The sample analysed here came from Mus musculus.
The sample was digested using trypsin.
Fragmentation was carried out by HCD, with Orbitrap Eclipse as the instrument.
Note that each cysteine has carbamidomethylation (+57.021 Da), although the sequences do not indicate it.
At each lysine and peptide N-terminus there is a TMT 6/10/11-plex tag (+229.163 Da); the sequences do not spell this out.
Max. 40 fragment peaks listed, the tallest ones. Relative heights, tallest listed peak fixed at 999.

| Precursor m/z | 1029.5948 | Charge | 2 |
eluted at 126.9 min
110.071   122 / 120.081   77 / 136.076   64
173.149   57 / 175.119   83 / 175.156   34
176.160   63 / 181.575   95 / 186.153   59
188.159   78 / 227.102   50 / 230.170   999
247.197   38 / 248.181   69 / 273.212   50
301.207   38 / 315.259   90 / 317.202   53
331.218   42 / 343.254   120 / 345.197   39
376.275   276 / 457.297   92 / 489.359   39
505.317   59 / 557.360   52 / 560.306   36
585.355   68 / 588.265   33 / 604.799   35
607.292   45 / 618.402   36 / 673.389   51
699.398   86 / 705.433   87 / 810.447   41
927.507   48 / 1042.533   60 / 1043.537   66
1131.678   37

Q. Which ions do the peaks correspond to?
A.
376.275: y1 +K
505.317: y2 +E
618.402: y3 +L
705.433: y4 +S
1131.678: y8
343.254: b1 +L
457.297: b2 +N
585.355: b3 +Q
699.398: b4 +N
927.507: b6 +LN(deam)
1042.533: b7 +D
315.259: a1
557.360: a3
230.170: whole tag
1043.537: b7 M+1

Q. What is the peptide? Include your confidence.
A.
1. LNQNLN(deam)DVLVSLEK, high